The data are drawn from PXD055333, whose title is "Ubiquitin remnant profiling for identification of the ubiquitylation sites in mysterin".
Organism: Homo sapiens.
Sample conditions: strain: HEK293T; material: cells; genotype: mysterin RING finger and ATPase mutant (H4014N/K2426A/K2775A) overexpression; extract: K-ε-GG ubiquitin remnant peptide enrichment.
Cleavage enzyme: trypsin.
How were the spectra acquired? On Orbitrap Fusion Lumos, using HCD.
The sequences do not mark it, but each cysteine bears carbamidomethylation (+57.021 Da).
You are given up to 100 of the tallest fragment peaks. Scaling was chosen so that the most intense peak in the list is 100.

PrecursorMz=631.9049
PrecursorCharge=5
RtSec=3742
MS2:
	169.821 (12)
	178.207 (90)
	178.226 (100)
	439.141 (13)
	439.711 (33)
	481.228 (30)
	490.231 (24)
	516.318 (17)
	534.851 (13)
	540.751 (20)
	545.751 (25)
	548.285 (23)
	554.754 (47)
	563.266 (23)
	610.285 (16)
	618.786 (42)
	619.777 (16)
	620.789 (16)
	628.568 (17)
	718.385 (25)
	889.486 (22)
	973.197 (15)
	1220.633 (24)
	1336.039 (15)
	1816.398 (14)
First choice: RPVHGESDTEQLQDDDIETTK(gg)VEMLR
P(correct): 90%
Runners-up: nothing close
Mods: a diglycine remnant of ubiquitin on K21 | Elemental formula: C129H211N39O51S | Theoretical neutral mass: 3154.4837 Da | Matched intensity: 39% | Cleavages seen: 7 of 25 | Stretches of unproven order: R1-D8, L12-I17, E18-T20, K21-V22, E23-R26
Ion assignments: b8++ at 439.711, b9-H2O++ at 481.228, b9++ at 490.231, b10-H2O++ at 545.751, y4 at 548.285, b10++ at 554.754, b11++ at 618.786, y6 at 889.486, y9 at 1220.633